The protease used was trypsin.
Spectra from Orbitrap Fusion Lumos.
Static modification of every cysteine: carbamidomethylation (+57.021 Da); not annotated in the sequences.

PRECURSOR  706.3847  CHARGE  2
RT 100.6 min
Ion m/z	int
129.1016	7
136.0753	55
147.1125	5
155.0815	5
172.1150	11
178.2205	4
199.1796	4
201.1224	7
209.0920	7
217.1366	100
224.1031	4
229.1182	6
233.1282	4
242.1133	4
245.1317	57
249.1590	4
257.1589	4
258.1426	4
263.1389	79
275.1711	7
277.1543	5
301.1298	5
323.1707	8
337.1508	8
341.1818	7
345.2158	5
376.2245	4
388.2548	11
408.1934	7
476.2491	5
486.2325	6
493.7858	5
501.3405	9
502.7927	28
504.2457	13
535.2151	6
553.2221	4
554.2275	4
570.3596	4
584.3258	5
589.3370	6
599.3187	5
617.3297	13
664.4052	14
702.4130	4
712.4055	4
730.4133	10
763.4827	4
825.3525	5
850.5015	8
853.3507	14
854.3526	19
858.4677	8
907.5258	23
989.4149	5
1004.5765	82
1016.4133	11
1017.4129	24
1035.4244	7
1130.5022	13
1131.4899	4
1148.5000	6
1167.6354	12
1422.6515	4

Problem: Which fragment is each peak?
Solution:
| m/z | ion |
|---|---|
| 217.1366 | a2 |
| 1004.5765 | y9 |
| 263.1389 | internal VY |
| 245.1317 | b2 |
| 136.0753 | immonium Y |
| 502.7927 | y9(2+) |
| 907.5258 | y8 |
| 664.4052 | y5 |
| 617.3297 | internal PGSVYL |
| 504.2457 | internal PGSVY |
| 1167.6354 | y10 |
| 388.2548 | y3 |
| 501.3405 | y4 |
| 850.5015 | y7 |
| 341.1818 | internal PGSV |
| 408.1934 | b3 |
| 129.1016 | y1-H2O |
| 275.1711 | y2 |
| 155.0815 | internal PG |
| 277.1543 | internal LY |
| 584.3258 | y10(2+) |
| 147.1125 | y1 |
| 493.7858 | y9-H2O(2+) |
| 242.1133 | internal PGS |
| 224.1031 | internal PGS-H2O |
| 257.1589 | y2-H2O |
| 258.1426 | y2-NH3 |
| 376.2245 | internal VYL |
| 249.1590 | internal LY-CO |

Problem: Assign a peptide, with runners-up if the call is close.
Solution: MLYPGSVYLLQK - 0.99